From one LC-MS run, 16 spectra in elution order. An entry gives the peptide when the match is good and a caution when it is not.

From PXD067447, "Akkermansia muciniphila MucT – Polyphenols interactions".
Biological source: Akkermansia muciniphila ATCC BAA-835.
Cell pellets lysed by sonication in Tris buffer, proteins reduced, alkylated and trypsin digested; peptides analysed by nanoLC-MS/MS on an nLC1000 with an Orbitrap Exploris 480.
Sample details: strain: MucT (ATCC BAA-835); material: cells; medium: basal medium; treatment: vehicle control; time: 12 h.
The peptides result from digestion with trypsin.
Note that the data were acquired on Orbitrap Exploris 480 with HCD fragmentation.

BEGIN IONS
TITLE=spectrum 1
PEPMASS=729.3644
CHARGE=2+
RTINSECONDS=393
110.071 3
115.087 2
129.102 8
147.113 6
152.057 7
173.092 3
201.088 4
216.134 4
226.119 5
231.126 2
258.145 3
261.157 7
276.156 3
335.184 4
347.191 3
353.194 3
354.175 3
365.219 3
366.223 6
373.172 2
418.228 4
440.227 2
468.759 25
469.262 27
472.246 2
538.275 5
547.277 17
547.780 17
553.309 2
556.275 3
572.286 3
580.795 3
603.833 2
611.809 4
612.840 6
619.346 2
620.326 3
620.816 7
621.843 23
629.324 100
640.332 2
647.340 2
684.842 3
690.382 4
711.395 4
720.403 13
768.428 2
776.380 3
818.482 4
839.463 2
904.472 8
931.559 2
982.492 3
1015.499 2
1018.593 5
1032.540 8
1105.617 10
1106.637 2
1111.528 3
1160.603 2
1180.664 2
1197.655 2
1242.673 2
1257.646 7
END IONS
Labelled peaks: 129.102 is y1-H2O, 147.113 is y1, 173.092 is a2, 201.088 is b2, 226.119 is int. PQ, 258.145 is y2-H2O, 276.156 is y2, 347.191 is y3, 354.175 is int. PQQ, 373.172 is int. TAAE, 418.228 is y4, 547.277 is b10-H2O^2+, 547.780 is b10-H2O^2+ iso1, 556.275 is b10^2+, 572.286 is y10-NH3^2+, 580.795 is y10^2+, 620.326 is y11-H2O^2+, 620.816 is y11-NH3^2+, 629.324 is y11^2+, 647.340 is y6, 684.842 is y12-H2O^2+, 776.380 is y7, 904.472 is y8, 1015.499 is y9-NH3, 1032.540 is y9, 1111.528 is b10, 1160.603 is y10, 1257.646 is y11
Leading candidate: AEPQQKEQTAAEK [99%]
Organism: Akkermansia muciniphila

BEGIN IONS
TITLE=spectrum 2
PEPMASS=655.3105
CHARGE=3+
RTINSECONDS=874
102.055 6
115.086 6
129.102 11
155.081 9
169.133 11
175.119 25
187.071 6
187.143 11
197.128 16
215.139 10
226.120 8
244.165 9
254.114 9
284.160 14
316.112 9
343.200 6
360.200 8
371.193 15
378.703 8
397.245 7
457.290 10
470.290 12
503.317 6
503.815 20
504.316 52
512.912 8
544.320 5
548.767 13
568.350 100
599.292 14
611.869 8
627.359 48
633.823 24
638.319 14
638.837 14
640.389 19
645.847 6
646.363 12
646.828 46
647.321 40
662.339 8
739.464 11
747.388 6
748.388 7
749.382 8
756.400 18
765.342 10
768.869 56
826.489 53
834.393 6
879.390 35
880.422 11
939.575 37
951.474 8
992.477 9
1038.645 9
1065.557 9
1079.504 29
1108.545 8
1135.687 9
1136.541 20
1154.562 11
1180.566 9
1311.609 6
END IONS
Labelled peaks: 102.055 is immonium E, 115.086 is a2, 129.102 is y1-H2O, 378.703 is y7^2+, 457.290 is y4, 756.400 is y7, 768.869 is y15^2+, 834.393 is y16^2+, 1079.504 is b12, 1311.609 is y12
Leading candidate: AAGPMPGAPAEEEPSDGPRK [80%]

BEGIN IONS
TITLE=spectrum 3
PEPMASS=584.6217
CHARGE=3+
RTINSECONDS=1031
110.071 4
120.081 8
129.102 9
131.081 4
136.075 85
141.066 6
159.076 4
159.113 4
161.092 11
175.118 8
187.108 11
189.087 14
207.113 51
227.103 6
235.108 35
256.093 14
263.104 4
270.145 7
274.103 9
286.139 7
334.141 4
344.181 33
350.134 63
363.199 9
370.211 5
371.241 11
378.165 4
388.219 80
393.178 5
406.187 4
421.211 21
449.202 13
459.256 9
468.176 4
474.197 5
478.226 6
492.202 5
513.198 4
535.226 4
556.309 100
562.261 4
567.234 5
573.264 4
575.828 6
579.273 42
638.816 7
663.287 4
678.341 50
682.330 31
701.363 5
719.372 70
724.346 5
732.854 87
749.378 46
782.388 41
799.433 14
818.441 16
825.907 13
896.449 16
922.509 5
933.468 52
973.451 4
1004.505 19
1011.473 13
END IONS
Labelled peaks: 120.081 is immonium F, 161.092 is a2, 175.118 is y1, 189.087 is b2, 270.145 is b3-H2O, 406.187 is y3, 478.226 is y9-H2O^2+, 535.226 is y4, 638.816 is y11^2+, 663.287 is y5, 682.330 is y12^2+, 724.346 is y13-NH3^2+, 732.854 is y13^2+, 782.388 is y14^2+, 825.907 is y15^2+, 973.451 is y9
Leading candidate: TSVTSFRGPGVQEGC(pam)R [75%]

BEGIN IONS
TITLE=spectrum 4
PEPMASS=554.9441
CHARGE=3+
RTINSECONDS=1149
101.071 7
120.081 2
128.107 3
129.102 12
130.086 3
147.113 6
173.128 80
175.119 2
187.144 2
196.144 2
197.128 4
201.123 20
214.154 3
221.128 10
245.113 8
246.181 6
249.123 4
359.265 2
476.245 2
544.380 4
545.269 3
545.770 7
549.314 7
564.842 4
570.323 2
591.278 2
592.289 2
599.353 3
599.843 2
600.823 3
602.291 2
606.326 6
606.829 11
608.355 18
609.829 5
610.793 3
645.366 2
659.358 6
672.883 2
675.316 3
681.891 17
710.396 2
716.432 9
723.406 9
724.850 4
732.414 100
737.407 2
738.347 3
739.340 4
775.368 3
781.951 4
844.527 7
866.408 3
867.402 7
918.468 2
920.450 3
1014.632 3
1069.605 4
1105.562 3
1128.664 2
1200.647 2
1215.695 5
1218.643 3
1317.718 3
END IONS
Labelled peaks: 101.071 is immonium Q, 129.102 is y1-H2O, 130.086 is y1-NH3, 147.113 is y1, 187.144 is a2, 197.128 is b2-H2O, 610.793 is y9^2+, 675.316 is y10^2+, 724.850 is y11^2+, 775.368 is y12^2+, 918.468 is y7
Leading candidate: LTVEC(pam)QAQWEKEK [35%]

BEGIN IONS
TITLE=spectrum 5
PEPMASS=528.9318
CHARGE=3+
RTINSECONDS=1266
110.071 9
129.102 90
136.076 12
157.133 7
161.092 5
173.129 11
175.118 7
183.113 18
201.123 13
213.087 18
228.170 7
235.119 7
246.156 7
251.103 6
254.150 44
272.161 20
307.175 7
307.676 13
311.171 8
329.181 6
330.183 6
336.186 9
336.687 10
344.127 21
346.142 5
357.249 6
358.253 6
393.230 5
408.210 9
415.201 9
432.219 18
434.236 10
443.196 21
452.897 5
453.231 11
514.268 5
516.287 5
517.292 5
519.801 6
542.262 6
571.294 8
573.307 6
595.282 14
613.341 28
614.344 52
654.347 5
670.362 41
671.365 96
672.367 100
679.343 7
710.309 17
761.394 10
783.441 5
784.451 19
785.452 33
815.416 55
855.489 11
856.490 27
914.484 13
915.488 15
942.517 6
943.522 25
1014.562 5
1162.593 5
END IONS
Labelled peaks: 110.071 is immonium H, 136.076 is immonium Y, 161.092 is a2, 175.118 is y1, 246.156 is y2, 432.219 is y4, 595.282 is y5, 710.309 is y6, 761.394 is b8
Leading candidate: TSPHPALGIDYGEAR as its M+1 isotope [90%]
Organism: Akkermansia muciniphila

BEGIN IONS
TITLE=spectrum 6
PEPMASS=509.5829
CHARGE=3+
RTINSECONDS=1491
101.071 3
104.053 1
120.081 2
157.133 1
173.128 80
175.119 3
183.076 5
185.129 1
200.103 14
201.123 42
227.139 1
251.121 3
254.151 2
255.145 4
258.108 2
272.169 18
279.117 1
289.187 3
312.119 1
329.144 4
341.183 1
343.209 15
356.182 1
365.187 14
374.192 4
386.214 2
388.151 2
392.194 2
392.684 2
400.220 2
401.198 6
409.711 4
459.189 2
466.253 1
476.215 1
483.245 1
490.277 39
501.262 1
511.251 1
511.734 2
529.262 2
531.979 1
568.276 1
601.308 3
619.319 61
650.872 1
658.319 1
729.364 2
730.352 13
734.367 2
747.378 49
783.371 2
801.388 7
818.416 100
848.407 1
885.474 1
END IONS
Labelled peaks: 104.053 is immonium M, 120.081 is immonium F, 175.119 is y1, 251.121 is a2, 279.117 is b2, 374.192 is b3-H2O, 386.214 is y4, 392.194 is b3, 511.734 is y9^2+, 568.276 is y10^2+, 734.367 is y7, 848.407 is y8
Leading candidate: MFILC(pam)NPHNPGGR [40%]

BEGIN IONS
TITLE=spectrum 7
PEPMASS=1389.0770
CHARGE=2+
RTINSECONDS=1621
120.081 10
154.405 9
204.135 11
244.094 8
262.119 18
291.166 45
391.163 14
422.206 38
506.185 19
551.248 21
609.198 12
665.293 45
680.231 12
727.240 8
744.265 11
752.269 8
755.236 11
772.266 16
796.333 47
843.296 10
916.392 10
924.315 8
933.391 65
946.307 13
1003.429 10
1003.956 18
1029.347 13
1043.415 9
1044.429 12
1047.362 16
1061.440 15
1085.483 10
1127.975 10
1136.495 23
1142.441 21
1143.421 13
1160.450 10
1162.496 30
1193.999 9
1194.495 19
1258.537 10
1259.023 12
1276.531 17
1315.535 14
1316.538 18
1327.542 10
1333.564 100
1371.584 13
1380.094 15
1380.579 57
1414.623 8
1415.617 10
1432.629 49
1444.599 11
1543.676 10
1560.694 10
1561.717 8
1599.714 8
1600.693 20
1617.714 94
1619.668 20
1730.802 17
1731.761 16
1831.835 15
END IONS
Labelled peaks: 120.081 is immonium F, 204.135 is y2, 244.094 is int. NE, 262.119 is b2, 291.166 is y3, 391.163 is b3, 422.206 is y4, 506.185 is b4, 551.248 is y5, 609.198 is b5, 665.293 is y6, 744.265 is a6, 755.236 is b6-NH3, 772.266 is b6, 796.333 is y7, 933.391 is y8, 946.307 is b7, 1029.347 is b8-H2O, 1044.429 is y9-NH3, 1047.362 is b8, 1061.440 is y9, 1127.975 is y20-NH3^2+, 1136.495 is y20^2+, 1142.441 is b9-H2O, 1143.421 is b9-NH3, 1160.450 is b9, 1162.496 is y10, 1193.999 is y21^2+, 1194.495 is y21^2+ iso1, 1258.537 is y22^2+, 1276.531 is y11, 1315.535 is y23^2+, 1316.538 is y12-NH3, 1333.564 is y12, 1380.094 is precursor-H2O^2+, 1380.579 is precursor-NH3^2+, 1414.623 is y13-H2O, 1415.617 is y13-NH3, 1432.629 is y13, 1444.599 is b12, 1543.676 is y14-NH3, 1560.694 is y14, 1599.714 is y15-H2O, 1600.693 is y15-NH3, 1617.714 is y15, 1730.802 is y16, 1831.835 is y17
Leading candidate: FNEDCYC(pam)TIGQVGNTQHMNEMSGK [75%]

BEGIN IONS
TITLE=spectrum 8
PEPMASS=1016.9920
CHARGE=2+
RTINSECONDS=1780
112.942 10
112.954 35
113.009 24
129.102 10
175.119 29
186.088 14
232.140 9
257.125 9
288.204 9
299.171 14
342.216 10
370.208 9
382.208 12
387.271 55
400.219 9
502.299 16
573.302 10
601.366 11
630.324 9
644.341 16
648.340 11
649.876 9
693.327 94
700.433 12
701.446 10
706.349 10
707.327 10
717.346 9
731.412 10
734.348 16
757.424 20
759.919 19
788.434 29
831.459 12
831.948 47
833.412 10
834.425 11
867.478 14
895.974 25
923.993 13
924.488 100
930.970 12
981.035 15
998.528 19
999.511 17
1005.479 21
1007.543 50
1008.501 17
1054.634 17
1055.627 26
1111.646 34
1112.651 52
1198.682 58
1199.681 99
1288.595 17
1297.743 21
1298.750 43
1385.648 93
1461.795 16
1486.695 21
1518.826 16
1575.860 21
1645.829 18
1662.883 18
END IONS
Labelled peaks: 175.119 is y1, 186.088 is b2, 232.140 is y2, 299.171 is b3, 382.208 is b4-H2O, 400.219 is b4, 630.324 is b6-H2O, 648.340 is b6, 693.327 is y14^2+, 1005.479 is y10, 1288.595 is y13, 1385.648 is y14, 1486.695 is y15
Leading candidate: ANLTFTPPADGAAVTMQN(deam)GR [75%]; alternatively ANLTFTPPADGAAVTMQ(deam)NGR [20%]
Localization is not certain.
Organism: Akkermansia muciniphila

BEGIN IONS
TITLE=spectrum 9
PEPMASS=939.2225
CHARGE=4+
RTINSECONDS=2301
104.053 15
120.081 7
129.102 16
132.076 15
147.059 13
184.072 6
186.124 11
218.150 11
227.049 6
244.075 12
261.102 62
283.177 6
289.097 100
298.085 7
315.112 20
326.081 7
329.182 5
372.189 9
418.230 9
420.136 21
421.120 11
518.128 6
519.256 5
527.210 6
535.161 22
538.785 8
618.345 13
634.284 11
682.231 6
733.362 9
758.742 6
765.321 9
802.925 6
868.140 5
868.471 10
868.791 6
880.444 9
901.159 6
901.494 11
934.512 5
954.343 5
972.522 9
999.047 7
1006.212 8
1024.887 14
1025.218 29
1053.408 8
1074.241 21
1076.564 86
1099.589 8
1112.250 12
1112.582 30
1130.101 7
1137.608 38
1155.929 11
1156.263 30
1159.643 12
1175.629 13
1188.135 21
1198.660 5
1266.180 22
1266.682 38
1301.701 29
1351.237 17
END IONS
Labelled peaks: 104.053 is immonium M, 120.081 is immonium F, 129.102 is y1-H2O, 186.124 is int. GK, 218.150 is y2, 261.102 is a2, 283.177 is int. PGK, 289.097 is b2, 329.182 is y3-H2O, 372.189 is int. GTNV, 418.230 is y4, 420.136 is b3, 421.120 is int. C(pam)MD, 535.161 is b4, 538.785 is y10^2+, 618.345 is y6, 682.231 is b5, 758.742 is y22^3+, 868.140 is y26^3+, 868.471 is y26^3+ iso1, 880.444 is y8, 901.159 is y27^3+, 901.494 is y27^3+ iso1, 954.343 is b8, 1024.887 is y31^3+, 1025.218 is y31^3+ iso1, 1053.408 is b9, 1076.564 is y10, 1112.250 is y33^3+, 1112.582 is y33^3+ iso1, 1137.608 is y22^2+, 1155.929 is y34^3+, 1156.263 is y34^3+ iso1, 1175.629 is y11, 1188.135 is y23^2+, 1266.180 is y25^2+, 1266.682 is y25^2+ iso1, 1301.701 is y26^2+, 1351.237 is y27^2+
Leading candidate: NC(pam)MDFGTNVVAGVTPGKGGQLFEGKVPVFDTVAEAK [40%]

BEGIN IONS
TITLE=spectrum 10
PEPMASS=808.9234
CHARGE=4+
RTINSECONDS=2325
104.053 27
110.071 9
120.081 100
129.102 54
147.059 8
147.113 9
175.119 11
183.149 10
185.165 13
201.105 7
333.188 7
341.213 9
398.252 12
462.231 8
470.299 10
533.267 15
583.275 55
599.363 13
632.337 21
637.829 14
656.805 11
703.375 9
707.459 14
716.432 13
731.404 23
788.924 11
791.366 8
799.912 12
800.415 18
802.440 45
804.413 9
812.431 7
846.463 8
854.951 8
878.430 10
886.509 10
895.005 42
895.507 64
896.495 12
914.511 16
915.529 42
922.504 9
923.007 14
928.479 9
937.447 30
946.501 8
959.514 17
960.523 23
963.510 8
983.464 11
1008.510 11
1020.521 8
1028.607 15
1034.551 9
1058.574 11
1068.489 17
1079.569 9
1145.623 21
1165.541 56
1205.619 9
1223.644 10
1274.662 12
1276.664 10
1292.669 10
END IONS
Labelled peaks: 104.053 is immonium M, 120.081 is immonium F, 129.102 is y1-H2O, 147.113 is y1, 185.165 is a2, 470.299 is b4, 583.275 is y10^2+, 656.805 is y11^2+, 716.432 is b6, 804.413 is precursor-NH3^4+, 895.005 is b17^2+, 895.507 is b17^2+ iso1, 937.447 is y8, 960.523 is b18^2+, 1068.489 is y9, 1165.541 is y10
Leading candidate: VLKEFVFTRPVTLSGGGMFPMGDDMKLMK as its M+1 isotope [90%]
Organism: Akkermansia muciniphila

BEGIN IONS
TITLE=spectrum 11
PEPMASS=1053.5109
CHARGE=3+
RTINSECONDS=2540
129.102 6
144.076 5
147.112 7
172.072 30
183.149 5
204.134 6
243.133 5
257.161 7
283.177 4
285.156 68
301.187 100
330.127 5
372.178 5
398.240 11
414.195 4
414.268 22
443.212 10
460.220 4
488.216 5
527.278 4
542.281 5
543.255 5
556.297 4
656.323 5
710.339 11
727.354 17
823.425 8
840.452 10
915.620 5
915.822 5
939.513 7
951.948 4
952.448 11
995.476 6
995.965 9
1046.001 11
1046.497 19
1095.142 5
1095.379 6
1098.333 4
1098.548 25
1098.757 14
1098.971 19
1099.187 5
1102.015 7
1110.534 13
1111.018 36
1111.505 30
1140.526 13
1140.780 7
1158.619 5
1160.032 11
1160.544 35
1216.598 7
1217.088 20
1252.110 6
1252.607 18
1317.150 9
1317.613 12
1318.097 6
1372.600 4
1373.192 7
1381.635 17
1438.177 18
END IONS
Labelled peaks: 129.102 is y1-H2O, 144.076 is a2, 147.112 is y1, 172.072 is b2, 204.134 is y2, 243.133 is int. IE, 257.161 is a3, 283.177 is y3-H2O, 285.156 is b3, 301.187 is y3, 330.127 is int. EEA, 372.178 is int. IEE, 398.240 is b4, 414.268 is y4, 443.212 is int. IEEA, 527.278 is b5, 656.323 is b6, 710.339 is b7-NH3, 727.354 is b7, 823.425 is b8-NH3, 840.452 is b8, 939.513 is b9, 951.948 is y19^2+, 995.476 is y20^2+, 1046.001 is y21^2+, 1046.497 is y21^2+ iso1, 1158.619 is y12, 1160.032 is y23^2+, 1216.598 is y24^2+, 1252.110 is y25^2+
Leading candidate: NGIIEEALVETSGC(pam)SGMTHSAAMAAEILPGK [65%]

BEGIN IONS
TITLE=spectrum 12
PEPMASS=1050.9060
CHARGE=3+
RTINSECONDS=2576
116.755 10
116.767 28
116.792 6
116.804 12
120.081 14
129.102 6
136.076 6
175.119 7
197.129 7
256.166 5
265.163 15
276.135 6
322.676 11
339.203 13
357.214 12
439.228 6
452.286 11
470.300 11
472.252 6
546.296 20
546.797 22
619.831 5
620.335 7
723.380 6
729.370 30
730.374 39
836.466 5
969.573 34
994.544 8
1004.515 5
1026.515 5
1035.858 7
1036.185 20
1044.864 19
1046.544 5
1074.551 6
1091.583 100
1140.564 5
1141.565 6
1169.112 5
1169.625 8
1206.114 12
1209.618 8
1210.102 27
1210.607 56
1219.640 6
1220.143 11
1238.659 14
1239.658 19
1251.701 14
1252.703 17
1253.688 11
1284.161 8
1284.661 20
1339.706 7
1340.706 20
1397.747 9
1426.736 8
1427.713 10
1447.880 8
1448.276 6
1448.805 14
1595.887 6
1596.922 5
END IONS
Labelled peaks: 120.081 is immonium F, 136.076 is immonium Y, 175.119 is y1, 197.129 is int. PV, 256.166 is b3, 339.203 is b4-H2O, 357.214 is b4, 439.228 is y3, 452.286 is b5-H2O, 470.300 is b5, 546.296 is y10^2+, 546.797 is y10^2+ iso1, 619.831 is y11^2+, 620.335 is y11^2+ iso1, 723.380 is y6, 836.466 is y7, 969.573 is b9, 994.544 is y9, 1074.551 is y10-NH3, 1091.583 is y10, 1169.112 is y22^2+, 1210.607 is y23-H2O^2+, 1219.640 is y23^2+, 1220.143 is y23^2+ iso1, 1238.659 is y11, 1239.658 is y11 iso1, 1251.701 is b13, 1252.703 is b13 iso1, 1284.161 is y24^2+, 1284.661 is y24^2+ iso1, 1339.706 is y12, 1340.706 is y25^2+, 1397.747 is b28-H2O^2+, 1426.736 is y13
Leading candidate: AALTLLETRPGGAPVFQ(deam)STFPGTLNGLTYR as its M+1 isotope [70%]; alternatively AALTLLETRPGGAPVFQSTFPGTLNGLTYR as its M+2 isotope [20%]
A deamidated peptide is hard to tell from a heavier isotope of the unmodified one.
Organism: Akkermansia muciniphila

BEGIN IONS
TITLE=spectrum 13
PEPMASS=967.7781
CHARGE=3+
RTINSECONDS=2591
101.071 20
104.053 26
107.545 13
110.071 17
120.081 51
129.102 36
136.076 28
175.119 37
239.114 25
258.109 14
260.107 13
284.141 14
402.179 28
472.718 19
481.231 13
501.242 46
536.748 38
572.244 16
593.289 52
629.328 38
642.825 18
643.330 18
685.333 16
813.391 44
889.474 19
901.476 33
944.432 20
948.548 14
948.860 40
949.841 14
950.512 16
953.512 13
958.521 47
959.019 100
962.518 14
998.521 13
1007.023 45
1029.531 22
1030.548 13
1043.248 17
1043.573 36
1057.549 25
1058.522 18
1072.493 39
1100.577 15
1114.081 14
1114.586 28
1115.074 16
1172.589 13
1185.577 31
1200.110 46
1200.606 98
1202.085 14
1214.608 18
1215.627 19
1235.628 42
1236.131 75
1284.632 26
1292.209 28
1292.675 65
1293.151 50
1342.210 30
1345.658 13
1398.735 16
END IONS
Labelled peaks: 101.071 is immonium Q, 104.053 is immonium M, 120.081 is immonium F, 136.076 is immonium Y, 175.119 is y1, 901.476 is y9, 1029.531 is y10, 1100.577 is y11, 1214.608 is y12, 1345.658 is y13
Leading candidate: NPASGENEFYGEFLMNAQGEDVVAGVR as its M+1 isotope [55%]

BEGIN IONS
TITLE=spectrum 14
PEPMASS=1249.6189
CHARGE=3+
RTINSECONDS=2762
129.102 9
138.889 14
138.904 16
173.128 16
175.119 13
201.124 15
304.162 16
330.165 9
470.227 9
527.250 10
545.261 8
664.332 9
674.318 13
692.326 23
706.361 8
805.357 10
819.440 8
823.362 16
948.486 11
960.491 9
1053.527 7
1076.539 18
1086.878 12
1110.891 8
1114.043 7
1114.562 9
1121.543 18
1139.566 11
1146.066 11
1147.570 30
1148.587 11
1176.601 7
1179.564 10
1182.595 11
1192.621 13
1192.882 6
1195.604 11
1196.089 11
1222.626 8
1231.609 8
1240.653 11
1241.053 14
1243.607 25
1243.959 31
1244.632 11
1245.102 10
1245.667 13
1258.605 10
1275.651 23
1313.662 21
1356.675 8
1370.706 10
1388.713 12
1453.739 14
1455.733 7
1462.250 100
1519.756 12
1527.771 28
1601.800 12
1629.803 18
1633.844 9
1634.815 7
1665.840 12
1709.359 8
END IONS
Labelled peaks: 173.128 is a2, 175.119 is y1, 201.124 is b2, 330.165 is b3, 470.227 is b5-H2O, 527.250 is b6-H2O, 545.261 is b6, 664.332 is a7, 674.318 is b7-H2O, 692.326 is b7, 706.361 is y6, 805.357 is b8-H2O, 819.440 is y7, 823.362 is b8, 948.486 is y8, 960.491 is y17^2+, 1053.527 is y19^2+, 1076.539 is y9, 1114.043 is b22^2+, 1139.566 is y32^3+, 1146.066 is y21^2+, 1147.570 is y10, 1179.564 is b23^2+, 1195.604 is y22^2+, 1243.607 is precursor-NH3^3+, 1258.605 is y11-NH3, 1275.651 is y11, 1313.662 is y24^2+, 1356.675 is b13, 1370.706 is y12-H2O, 1388.713 is y12, 1453.739 is y27-NH3^2+, 1455.733 is b14, 1462.250 is y27^2+, 1519.756 is y13, 1527.771 is y28^2+, 1629.803 is y30^2+
Leading candidate: SLESAGFMPSLHVVNAGEASKNMLQAQELCSELVR as its M+1 isotope [99%]
Organism: Akkermansia muciniphila

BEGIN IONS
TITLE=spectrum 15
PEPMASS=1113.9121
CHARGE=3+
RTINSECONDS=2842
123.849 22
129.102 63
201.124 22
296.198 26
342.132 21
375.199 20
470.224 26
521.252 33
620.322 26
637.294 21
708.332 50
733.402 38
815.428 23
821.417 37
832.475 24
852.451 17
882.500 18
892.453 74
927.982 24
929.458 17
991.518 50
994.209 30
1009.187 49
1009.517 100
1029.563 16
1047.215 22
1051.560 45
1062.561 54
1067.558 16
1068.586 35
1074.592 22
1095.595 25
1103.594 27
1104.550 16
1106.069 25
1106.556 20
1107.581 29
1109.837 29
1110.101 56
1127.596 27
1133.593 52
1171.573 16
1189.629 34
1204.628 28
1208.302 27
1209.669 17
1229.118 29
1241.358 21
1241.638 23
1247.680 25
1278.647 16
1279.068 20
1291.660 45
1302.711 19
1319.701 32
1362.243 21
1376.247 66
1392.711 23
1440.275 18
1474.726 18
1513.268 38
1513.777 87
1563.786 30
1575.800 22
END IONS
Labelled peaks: 201.124 is b2, 296.198 is b3-H2O, 342.132 is int. PED, 375.199 is y3, 470.224 is int. PEDK, 637.294 is y5, 708.332 is y6, 821.417 is y7, 882.500 is b8, 892.453 is y8, 927.982 is y18^2+, 991.518 is y9, 1009.187 is y28^3+, 1009.517 is y28^3+ iso1, 1029.563 is b9, 1062.561 is y10, 1106.069 is y21^2+, 1107.581 is precursor-H2O^3+, 1133.593 is y11, 1204.628 is y12, 1229.118 is y23^2+, 1278.647 is y24^2+, 1291.660 is y13, 1392.711 is y14, 1513.268 is y28^2+, 1513.777 is y28^2+ iso1, 1563.786 is y16
Leading candidate: LSIPEDKVFVNIEKYGNTSAAAVAIAFDEAR as its M+1 isotope [95%]
Organism: Akkermansia muciniphila

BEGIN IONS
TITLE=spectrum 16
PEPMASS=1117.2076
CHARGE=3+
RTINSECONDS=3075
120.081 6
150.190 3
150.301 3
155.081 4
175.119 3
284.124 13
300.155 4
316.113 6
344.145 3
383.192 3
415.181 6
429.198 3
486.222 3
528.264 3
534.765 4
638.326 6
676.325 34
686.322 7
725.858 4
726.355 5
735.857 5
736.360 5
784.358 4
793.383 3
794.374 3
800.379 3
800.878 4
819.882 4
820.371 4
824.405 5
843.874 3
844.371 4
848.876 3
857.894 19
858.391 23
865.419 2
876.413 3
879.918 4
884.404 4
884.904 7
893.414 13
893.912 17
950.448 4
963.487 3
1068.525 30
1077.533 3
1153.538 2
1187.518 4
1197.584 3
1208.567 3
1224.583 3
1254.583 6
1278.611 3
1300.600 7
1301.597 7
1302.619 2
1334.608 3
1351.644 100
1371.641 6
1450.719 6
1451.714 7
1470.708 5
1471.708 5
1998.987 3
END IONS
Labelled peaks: 120.081 is immonium F, 155.081 is int. PG, 175.119 is y1, 284.124 is int. PGE, 300.155 is int. AVE, 316.113 is int. EDA, 344.145 is int. VED, 383.192 is int. VPGE, 415.181 is int. AVED, 429.198 is int. EDAL, 534.765 is y8^2+, 638.326 is y5, 676.325 is y11^2+, 686.322 is b13^2+, 725.858 is y12^2+, 726.355 is y12^2+ iso1, 735.857 is b14^2+, 736.360 is b14^2+ iso1, 800.379 is b15^2+, 800.878 is b15^2+ iso1, 824.405 is y6, 848.876 is b16-H2O^2+, 857.894 is b16^2+, 858.391 is b16^2+ iso1, 884.404 is b17-H2O^2+, 884.904 is b17-NH3^2+, 893.414 is b17^2+, 893.912 is b17^2+ iso1, 1068.525 is y8, 1187.518 is b11, 1197.584 is y9, 1254.583 is y10, 1300.600 is b12, 1301.597 is b12 iso1, 1334.608 is y11-NH3, 1351.644 is y11, 1371.641 is b13, 1450.719 is y12, 1451.714 is y12 iso1, 1470.708 is b14, 1471.708 is b14 iso1
Leading candidate: FCGSLGDQIHEIAVEDALVPGEPFWSNYVR as its M+1 isotope [99%]
Organism: Akkermansia muciniphila